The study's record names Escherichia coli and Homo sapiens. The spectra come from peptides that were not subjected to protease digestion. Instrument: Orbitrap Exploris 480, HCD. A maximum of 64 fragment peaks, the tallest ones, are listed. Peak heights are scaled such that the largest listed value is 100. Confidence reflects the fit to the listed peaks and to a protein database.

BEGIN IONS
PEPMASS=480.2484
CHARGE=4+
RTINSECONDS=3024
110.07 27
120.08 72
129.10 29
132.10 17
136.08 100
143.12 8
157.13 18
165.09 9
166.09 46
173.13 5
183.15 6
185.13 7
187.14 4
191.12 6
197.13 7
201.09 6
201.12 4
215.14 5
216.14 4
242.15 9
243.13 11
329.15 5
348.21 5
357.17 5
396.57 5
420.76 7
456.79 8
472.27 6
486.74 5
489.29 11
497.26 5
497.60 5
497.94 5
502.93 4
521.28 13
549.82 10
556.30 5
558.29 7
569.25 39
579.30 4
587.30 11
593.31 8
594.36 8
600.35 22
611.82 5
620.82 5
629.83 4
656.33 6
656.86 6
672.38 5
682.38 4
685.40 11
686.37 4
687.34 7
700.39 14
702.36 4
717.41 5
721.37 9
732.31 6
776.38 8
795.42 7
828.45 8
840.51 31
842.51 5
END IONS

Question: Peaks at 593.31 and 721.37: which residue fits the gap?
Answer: A gap of 128.06 fits glutamine (Q), residue mass 128.06.

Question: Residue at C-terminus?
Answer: The residue is phenylalanine (F).

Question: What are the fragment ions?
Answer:
166.09  y1 +F
329.15  y2 +Y
593.31  b5
721.37  b6 +Q
486.74  b8²⁺ +HN
579.30  b10²⁺ +GK
629.83  b11²⁺ +T
686.37  b12²⁺ +I
795.42  b14²⁺ +FA
620.82  b11-H2O²⁺
110.07  H immonium
120.08  F immonium
136.08  Y immonium

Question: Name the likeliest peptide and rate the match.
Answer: HRAVEQHNGKTIFAYF
Estimated probability: 99%

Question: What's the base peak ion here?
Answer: The annotation at m/z 136.08 is Y immonium, which stands for the immonium ion of tyrosine.

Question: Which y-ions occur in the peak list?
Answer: y1 and y2.

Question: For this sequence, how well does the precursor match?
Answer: 0.0 ppm, based on a calculated m/z of 480.2484.